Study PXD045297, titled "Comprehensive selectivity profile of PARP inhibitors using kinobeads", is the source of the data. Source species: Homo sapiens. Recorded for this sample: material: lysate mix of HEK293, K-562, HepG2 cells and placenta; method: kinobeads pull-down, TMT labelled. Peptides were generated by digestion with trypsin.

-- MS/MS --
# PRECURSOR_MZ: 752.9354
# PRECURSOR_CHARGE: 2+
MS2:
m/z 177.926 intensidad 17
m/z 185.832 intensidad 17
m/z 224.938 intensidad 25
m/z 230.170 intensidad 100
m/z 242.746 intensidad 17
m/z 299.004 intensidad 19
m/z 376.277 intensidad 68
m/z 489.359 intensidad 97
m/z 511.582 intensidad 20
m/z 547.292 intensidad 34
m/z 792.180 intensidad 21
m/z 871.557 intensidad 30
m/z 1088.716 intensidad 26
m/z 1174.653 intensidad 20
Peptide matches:
* (+229.16)-TSESPLGDIK(+229.16) | very strong, 99%
PTMs: a TMT 6/10/11-plex tag on the N-terminus and a TMT 6/10/11-plex tag on K10
Chemical formula: C60[13C]8H115N13[15N]2O22
Monoisotopic mass: 1503.8550 Da
Precursor error: +0.8 ppm
Bond coverage: 5 of 9
Taxon: Homo sapiens
Precursor neutral mass: 1503.856 Da
Residues the ladder does not order: S2-E3, P5-D8
Interpreted peaks: y1 at 376.277, y2 at 489.359, y6 at 871.557, y9 at 1174.653, b3 at 547.292, tag ion at 230.170